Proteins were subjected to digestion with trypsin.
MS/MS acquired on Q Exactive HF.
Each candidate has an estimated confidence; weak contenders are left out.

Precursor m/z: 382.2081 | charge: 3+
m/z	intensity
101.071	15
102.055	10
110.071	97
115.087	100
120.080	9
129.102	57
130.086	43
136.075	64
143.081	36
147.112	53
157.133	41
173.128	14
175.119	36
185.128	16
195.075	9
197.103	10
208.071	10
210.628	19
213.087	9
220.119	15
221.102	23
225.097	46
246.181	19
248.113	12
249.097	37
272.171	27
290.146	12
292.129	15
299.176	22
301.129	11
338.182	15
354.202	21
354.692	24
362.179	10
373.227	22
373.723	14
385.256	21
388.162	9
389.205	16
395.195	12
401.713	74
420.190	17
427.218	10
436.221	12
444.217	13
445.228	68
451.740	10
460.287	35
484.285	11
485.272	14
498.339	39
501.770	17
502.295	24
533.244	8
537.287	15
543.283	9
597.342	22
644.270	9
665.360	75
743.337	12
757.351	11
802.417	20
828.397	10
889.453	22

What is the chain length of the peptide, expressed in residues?
Length: 10 residues.

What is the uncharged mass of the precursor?
Taking the proton mass 1.00728 off the m/z and then multiplying by 3 gives 1143.602 Da.

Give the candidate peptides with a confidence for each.
AALSHYQQVK
Probability: 99%

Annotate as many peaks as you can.
y1+ (147.112); y2+ (246.181); y4+ (502.295); y5+ (665.360); y6+ (802.417); y6++ (401.713); y7+ (889.453); y7++ (445.228); y8++ (501.770); y9++ (537.287); b2+ (143.081); y1-H2O+ (129.102); y1-NH3+ (130.086); y4-H2O+ (484.285); y4-NH3+ (485.272); y7-H2O++ (436.221); a2+ (115.087); internal-AL-CO (157.133); internal-AL (185.128); internal-SH-CO (197.103); internal-SH (225.097); internal-YQ (292.129); internal-HY (301.129); internal-LSH (338.182); internal-SHY (388.162); imm Q (101.071); imm H (110.071); imm Y (136.075)

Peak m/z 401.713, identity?
That's y6++ at m/z 401.713, in other words the last 6 residues (HYQQVK), charge 2+.